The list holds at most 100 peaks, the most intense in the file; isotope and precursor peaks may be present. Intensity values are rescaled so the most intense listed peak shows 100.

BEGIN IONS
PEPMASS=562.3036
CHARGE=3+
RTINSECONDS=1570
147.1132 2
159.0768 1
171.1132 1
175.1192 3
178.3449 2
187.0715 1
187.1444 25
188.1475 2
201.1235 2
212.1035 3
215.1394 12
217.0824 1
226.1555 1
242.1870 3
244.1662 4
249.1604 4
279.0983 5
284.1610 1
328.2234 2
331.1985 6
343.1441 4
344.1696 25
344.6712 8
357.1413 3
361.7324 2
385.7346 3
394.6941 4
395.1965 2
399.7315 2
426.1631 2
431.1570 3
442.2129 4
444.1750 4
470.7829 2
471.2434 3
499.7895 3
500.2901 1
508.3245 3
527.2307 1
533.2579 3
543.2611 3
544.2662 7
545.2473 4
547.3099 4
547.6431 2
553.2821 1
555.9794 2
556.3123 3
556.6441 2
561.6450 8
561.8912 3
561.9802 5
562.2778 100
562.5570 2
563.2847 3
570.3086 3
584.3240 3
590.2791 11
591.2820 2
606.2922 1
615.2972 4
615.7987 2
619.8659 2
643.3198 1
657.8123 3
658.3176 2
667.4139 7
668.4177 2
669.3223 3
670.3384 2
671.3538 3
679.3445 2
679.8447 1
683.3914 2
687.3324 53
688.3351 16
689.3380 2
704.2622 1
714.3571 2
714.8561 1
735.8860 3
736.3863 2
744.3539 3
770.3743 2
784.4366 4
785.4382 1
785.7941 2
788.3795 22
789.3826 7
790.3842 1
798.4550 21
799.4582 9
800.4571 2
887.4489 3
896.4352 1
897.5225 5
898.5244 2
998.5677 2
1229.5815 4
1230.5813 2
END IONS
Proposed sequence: TLLKPNMVTPGSDSPK (prob. 99%)
PTMs: none; Theoretical neutral mass: 1683.8866 Da; Share of listed intensity explained: 59%; Termini: one end was not made by the enzyme
Peak identities: 147.1132 y1, 187.1444 a2, 188.1475 a2 iso1, 201.1235 int. VT, 212.1035 int. PN, 215.1394 b2, 226.1555 y2-H2O, 242.1870 int. LK, 244.1662 y2, 328.2234 b3, 331.1985 y3, 343.1441 int. PNM, 344.1696 y7++, 344.6712 y7++ iso1, 357.1413 int. PGSD, 394.6941 y8++, 395.1965 y8++ iso1, 399.7315 b7++, 442.2129 int. PNMV, 444.1750 int. PGSDS, 499.7895 b9++, 500.2901 b9++ iso1, 533.2579 y5, 543.2611 int. PNMVT, 590.2791 y6, 591.2820 y6 iso1, 606.2922 y12-H2O++, 615.2972 y12++, 615.7987 y12++ iso1, 667.4139 b6, 668.4177 b6 iso1, 669.3223 y7-H2O, 670.3384 y13-H2O++, 679.3445 y13++, 679.8447 y13++ iso1, 687.3324 y7, 688.3351 y7 iso1, 689.3380 y7 iso2, 735.8860 y14++, 736.3863 y14++ iso1, 770.3743 y8-H2O, 788.3795 y8, 789.3826 y8 iso1, 790.3842 y8 iso2, 798.4550 b7, 799.4582 b7 iso1, 800.4571 b7 iso2, 887.4489 y9, 897.5225 b8, 898.5244 b8 iso1, 998.5677 b9, 1229.5815 y12, 1230.5813 y12 iso1

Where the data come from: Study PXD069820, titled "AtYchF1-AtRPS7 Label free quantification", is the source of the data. The biological material was derived from Arabidopsis thaliana. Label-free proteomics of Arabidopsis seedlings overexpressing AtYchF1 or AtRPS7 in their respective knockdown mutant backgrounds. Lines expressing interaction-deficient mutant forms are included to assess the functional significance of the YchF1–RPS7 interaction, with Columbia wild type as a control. The sample: material: whole seedlings; time: 11 days old. Protein cleavage by trypsin. Data were collected with HCD fragmentation on Orbitrap Fusion Lumos.